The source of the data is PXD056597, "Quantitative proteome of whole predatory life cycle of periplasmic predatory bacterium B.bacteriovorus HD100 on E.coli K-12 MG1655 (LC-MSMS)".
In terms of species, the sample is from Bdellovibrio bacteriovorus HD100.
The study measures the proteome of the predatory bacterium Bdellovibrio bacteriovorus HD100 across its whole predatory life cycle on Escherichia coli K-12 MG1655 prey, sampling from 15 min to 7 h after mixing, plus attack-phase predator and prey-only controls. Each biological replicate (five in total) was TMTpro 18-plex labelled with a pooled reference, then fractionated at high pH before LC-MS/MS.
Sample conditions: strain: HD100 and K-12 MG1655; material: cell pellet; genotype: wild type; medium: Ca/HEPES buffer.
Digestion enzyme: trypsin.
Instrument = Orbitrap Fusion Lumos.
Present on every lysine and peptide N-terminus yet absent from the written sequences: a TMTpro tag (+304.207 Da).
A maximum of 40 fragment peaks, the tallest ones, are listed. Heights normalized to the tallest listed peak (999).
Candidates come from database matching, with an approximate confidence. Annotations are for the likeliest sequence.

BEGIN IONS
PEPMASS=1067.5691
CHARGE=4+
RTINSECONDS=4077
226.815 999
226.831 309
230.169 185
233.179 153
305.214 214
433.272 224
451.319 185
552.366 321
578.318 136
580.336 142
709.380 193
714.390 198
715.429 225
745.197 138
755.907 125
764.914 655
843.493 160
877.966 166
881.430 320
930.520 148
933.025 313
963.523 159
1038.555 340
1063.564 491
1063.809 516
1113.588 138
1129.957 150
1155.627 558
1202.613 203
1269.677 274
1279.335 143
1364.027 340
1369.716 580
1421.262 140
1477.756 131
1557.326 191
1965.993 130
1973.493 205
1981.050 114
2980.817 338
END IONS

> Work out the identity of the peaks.
451.32 y1+, 552.37 y2+, 715.43 y3+, 843.49 y4+, 930.52 y5+, 1155.63 y7+, 578.32 y7++, 1269.68 y8+, 933.03 y10++, 433.27 b1+, 580.34 b2+, 709.38 b3+, 881.43 b5+, 714.39 b7++, 764.91 b8++, 877.97 b10++, 1038.56 y12-NH3++, 755.91 b8-H2O++, 305.21 intact tag

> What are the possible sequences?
{"QFEGDNKTPEGLYSIDYKNPQSQYTK": "near certain, 99%"}

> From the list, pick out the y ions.
y1, y2, y3, y4, y5, y7, y8 and y10.

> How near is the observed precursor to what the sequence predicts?
Compared with the calculated m/z (1067.5720), the error amounts to -2.8 ppm.